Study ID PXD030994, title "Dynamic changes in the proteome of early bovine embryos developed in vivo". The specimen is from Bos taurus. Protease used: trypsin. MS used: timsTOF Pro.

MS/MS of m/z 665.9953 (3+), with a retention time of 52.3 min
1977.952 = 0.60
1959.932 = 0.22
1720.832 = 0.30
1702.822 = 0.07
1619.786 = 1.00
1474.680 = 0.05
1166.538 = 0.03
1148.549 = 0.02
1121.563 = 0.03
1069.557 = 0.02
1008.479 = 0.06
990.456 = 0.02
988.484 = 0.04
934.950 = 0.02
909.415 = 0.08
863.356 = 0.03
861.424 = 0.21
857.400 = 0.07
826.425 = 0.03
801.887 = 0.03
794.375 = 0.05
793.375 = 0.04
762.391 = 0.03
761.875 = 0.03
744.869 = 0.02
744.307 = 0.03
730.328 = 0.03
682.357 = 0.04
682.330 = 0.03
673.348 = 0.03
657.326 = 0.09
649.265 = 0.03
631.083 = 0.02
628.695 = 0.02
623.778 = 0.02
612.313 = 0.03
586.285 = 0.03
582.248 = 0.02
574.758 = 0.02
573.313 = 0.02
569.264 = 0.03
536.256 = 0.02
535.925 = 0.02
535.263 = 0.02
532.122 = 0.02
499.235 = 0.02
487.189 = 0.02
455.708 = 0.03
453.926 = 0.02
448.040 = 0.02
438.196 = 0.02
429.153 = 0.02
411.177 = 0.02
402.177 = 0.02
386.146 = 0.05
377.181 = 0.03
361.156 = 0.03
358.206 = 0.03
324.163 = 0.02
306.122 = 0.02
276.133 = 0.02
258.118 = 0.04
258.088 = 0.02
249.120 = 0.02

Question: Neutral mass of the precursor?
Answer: Multiplying (m/z − 1.00728) by 3 gives a neutral mass of 1994.964 Da.

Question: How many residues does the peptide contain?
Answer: Residue count: 17.

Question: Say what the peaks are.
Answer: 249.120 int. FT | 258.088 int. PC[+57.0215] | 258.118 b2-H2O | 276.133 b2 | 358.206 y3 | 377.181 b3 | 386.146 int. PC[+57.0215]Q | 402.177 int. C[+57.0215]QL | 569.264 y5-NH3 | 586.285 y5 | 612.313 int. PC[+57.0215]QLL | 657.326 y6 | 673.348 y12-NH3++ | 744.307 b6-H2O | 761.875 y13++ | 794.375 y7 | 801.887 y14-NH3++ | 857.400 b7-H2O | 909.415 y8 | 988.484 b8 | 990.456 y9-H2O | 1008.479 y9 | 1069.557 b9-H2O | 1121.563 y10 | 1619.786 y14 | 1702.822 y15-H2O | 1720.832 y15

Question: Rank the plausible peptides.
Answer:
* QFTPC[+57.0215]QLLVDHANNPNK | 0.99

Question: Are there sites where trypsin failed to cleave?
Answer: None present.